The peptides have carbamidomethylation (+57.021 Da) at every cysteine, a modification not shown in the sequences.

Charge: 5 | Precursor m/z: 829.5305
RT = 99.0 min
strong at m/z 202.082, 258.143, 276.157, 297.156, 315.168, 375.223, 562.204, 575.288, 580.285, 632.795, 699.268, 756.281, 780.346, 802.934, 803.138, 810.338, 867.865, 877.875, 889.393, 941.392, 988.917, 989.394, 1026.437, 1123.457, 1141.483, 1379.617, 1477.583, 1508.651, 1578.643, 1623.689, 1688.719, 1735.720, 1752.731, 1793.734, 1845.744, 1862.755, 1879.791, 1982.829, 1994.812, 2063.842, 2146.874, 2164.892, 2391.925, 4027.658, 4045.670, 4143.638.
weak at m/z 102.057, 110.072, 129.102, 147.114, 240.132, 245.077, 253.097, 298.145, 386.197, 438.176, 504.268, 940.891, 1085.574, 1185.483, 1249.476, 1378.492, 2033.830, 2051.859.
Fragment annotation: {"4143.638": "p", "1752.731": "y15", "941.392": "y16^2", "1623.689": "y14", "1862.755": "b19-18", "2063.842": "b21-98", "1735.720": "y15-17", "2164.892": "b22-98", "1994.812": "b20", "867.865": "y15-18^2", "889.393": "b9", "1508.651": "y13", "575.288": "y10^2", "315.168": "b3", "1982.829": "y17", "1141.483": "b11", "1578.643": "b15", "1379.617": "y12", "1793.734": "b18", "632.795": "y11^2", "202.082": "b2", "375.223": "y3", "276.157": "y2", "258.143": "y2-18", "2391.925": "b23", "297.156": "b3-18", "1123.457": "b11-18", "989.394": "b20-17^2", "580.285": "b6", "988.917": "b20-18^2", "110.072": "immonium H", "298.145": "b3-17", "245.077": "internal-ED", "2051.859": "y18-98", "438.176": "internal-DHGQ", "129.102": "y1-18", "147.114": "y1", "504.268": "y4", "940.891": "b19^2"}
First choice: NSIAGHGHDHDHGQDTGGSNS[Phospho]TEEDEDDAAM[Oxidation]REAEVEK - medium, 70% / NSIAGHGHDHDHGQDTGGS[Phospho]NSTEEDEDDAAM[Oxidation]REAEVEK - very low, 15% / NSIAGHGHDHDHGQDTGGSNST[Phospho]EEDEDDAAM[Oxidation]REAEVEK - very low, 10% / NSIAGHGHDHDHGQDT[Phospho]GGSNSTEEDEDDAAM[Oxidation]REAEVEK - very low, 5%
Localization is not certain.
Precursor neutral mass: 4142.616 Da

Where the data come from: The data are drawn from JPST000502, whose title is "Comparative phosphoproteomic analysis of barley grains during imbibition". The sample: organism: Hordeum vulgare; strain: Golden Promise; material: embryo; extract: phosphopeptide enrichment (HAMMOC, titania). Protease used: trypsin. Tandem mass spectra were obtained on TripleTOF 5600.